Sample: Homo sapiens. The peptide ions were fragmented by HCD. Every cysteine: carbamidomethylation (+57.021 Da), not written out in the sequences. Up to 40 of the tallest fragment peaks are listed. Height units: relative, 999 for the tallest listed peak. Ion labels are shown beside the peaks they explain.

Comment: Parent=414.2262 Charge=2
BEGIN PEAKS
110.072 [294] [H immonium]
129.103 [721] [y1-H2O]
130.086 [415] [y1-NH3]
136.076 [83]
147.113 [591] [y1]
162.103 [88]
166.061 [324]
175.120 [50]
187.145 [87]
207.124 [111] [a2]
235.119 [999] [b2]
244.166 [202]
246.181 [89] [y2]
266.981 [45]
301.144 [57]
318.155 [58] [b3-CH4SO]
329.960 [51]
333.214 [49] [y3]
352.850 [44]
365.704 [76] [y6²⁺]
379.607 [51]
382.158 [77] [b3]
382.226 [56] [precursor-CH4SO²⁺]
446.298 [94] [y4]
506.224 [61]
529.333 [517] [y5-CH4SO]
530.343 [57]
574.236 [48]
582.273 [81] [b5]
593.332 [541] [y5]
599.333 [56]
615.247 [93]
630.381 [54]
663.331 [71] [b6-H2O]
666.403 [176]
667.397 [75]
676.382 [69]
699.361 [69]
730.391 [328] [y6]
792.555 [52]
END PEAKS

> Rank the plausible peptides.
* PHM(+15.99)LSVK (prob. 0.99)

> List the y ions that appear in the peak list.
y1, y2, y3, y4, y5 and y6.